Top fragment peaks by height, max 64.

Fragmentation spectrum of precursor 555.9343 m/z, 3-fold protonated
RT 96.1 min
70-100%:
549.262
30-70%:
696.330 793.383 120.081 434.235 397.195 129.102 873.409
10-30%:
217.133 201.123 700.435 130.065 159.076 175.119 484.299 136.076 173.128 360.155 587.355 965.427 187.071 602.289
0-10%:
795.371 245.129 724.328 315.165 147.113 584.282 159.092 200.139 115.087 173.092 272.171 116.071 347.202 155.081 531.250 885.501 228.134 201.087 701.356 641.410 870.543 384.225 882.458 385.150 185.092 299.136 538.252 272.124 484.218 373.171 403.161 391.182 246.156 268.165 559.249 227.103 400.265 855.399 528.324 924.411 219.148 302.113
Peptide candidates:
1. AKDWTVGDPFDSTAR - 0.99
PTMs: none
Monoisotopic mass: 1664.7794 Da
Share of listed intensity explained: 68%
Bonds covered: 11 of 14
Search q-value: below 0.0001
Stretches of unproven order: A1-K2, W4-T5, G7-D8
Interpreted peaks: 120.081 = Imm-F; 155.081 = int TA-H2O; 159.092 = Imm-W; 173.092 = int TA; 173.128 = int TV-CO; 175.119 = y1; 200.139 = b2; 201.123 = int TV; 217.133 = int PF-CO; 245.129 = int PF; 246.156 = y2; 272.124 = int VGD; 302.113 = int DW; 315.165 = b3; 347.202 = y3; 360.155 = int DPF; 373.171 = int TVGD; 385.150 = int DWT-H2O; 397.195 = y7(2+); 403.161 = int DWT; 434.235 = y4; 484.218 = b4-NH3; 531.250 = y5-H2O; 549.262 = y5; 584.282 = b5-H2O; 602.289 = b5; 696.330 = y6; 701.356 = b6; 793.383 = y7; 855.399 = b8-H2O; 873.409 = b8; 965.427 = y9

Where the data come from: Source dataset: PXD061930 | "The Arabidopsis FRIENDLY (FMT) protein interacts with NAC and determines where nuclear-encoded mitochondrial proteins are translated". Sample source (organism): Arabidopsis thaliana. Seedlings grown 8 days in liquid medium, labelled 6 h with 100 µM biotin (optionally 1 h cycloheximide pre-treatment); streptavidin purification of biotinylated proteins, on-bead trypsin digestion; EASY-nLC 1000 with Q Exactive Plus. The sample: material: seedlings; time: 8 days growth, 6 h biotin labelling; medium: liquid medium; extract: streptavidin-purified biotinylated proteins, on-bead trypsin digest. The proteins had been digested by trypsin. The peptides were measured on Q Exactive Plus.